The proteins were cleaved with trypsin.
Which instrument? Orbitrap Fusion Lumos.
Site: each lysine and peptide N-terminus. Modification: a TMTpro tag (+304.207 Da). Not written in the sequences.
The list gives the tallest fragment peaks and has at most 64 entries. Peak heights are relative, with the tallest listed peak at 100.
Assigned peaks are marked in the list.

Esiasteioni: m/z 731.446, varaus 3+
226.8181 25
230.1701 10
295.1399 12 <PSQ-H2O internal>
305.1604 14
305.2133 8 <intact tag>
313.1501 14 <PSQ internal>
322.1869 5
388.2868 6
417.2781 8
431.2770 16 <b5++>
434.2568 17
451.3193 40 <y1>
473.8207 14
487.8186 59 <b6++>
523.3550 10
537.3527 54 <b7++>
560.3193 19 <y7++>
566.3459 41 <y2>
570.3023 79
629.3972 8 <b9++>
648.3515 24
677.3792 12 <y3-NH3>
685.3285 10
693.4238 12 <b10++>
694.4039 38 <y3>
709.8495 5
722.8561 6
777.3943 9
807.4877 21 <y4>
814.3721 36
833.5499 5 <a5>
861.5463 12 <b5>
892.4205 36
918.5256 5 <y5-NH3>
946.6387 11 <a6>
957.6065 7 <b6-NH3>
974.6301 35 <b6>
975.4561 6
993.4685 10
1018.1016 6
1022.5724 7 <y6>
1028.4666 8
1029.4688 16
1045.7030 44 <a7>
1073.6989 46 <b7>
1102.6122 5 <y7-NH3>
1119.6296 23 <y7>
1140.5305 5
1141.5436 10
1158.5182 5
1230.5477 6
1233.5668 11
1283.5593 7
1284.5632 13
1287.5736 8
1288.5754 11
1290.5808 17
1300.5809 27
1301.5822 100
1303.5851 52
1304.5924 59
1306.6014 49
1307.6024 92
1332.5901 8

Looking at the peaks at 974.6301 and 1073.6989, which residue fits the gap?
A gap of 99.0688 fits valine (V), residue mass 99.0684.

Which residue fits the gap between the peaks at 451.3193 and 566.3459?
The spacing of 115.0266 matches aspartate (D), whose residue mass is 115.0269.

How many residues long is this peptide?
14 residues.

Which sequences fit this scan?
RVTTVLVPSQLQDK
Chance of being right: 99%
Likely interfering peptide: EVDEDTFFR (2+, m/z 731.36): 322.1869 (y2), 570.3023 (y4), 648.3515 (b3), 685.3285 (y5), 777.3943 (b4), 814.3721 (y6), 892.4205 (b5), 993.4685 (b6), 1028.4666 (y8), 1140.5305 (b7)